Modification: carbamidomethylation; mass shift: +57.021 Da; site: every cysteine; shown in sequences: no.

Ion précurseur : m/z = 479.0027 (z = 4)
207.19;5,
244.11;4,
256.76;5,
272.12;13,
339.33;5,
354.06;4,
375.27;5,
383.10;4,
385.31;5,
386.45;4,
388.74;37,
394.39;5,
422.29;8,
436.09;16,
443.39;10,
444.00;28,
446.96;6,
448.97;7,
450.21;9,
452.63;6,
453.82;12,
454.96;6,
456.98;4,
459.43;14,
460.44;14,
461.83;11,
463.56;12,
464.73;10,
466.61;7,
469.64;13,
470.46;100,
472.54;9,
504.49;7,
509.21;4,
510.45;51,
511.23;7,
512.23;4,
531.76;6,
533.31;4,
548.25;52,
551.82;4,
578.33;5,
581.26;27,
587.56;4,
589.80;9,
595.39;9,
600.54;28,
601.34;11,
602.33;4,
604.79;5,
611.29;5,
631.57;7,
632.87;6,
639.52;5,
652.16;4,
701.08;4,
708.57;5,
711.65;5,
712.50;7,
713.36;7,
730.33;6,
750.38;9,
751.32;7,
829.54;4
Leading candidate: GDVILHDTHNSLVHGNGK
Match probability: 0.99
Molecular formula: C81H129N27O27
Monoisotopic mass: 1911.9551 Da
Precursor error: +13.9 ppm
Matched intensity: 34%
Cleavages seen: 11 of 17
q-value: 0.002
Neutral mass: 1911.982 Da
Order not shown by the fragments: G1-D2, L5-D7, V13-H14, G15-G17
Peak identities: 244.11 a3, 272.12 b3, 375.27 y4, 385.31 b4, 388.74 y11+++, 463.56 y9++, 510.45 y14+++, 531.76 y10++, 548.25 y15+++, 551.82 b10++, 581.26 y16+++, 589.80 b17+++, 595.39 b11++, 611.29 y6, 750.38 b7

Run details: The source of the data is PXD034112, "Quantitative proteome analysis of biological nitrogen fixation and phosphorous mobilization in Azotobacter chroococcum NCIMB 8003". Conditions of this sample: organism: Azotobacter chroococcum; strain: NCIMB 8003; material: cells. Cleavage enzyme: trypsin. Peptides were fragmented with CID and the spectra were recorded on Orbitrap Fusion. Fragment m/z values are accurate only to about 0.5.